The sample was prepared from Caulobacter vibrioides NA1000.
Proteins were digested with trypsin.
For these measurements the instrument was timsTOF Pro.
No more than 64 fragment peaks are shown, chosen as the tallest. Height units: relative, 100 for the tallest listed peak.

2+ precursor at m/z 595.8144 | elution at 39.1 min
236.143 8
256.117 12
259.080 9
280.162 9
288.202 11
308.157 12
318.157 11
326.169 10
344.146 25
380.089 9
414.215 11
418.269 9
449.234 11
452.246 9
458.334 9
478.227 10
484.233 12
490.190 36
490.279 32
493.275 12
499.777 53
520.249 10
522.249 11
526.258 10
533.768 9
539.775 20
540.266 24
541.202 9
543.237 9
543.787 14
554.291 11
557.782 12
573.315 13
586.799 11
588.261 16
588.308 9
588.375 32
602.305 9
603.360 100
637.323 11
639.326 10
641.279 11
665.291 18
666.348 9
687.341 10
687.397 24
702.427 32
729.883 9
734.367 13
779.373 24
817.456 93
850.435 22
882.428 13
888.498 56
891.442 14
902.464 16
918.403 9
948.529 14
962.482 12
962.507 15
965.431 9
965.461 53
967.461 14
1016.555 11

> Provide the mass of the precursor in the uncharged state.
In daltons, 1189.614, from (m/z − 1.00728) × 2.

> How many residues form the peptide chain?
11 residues in total.

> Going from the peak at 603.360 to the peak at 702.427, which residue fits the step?
gap=99.067; residue=valine (V); residue mass=99.068

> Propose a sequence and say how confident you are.
SSQADVIAMLR
Probability: 99%

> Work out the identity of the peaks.
603.360 = y5 | 817.456 = y7 | 888.498 = y8 | 499.777 = y9-H2O²⁺ | 702.427 = y6 | 490.279 = y4 | 588.261 = b6 | 543.787 = y10-NH3²⁺ | 586.799 = prec-H2O²⁺ | 1016.555 = y9 | 288.202 = y2

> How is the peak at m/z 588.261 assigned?
You are looking at b6 at m/z 588.261, which corresponds to the first 6 residues (SSQADV), charge 1+.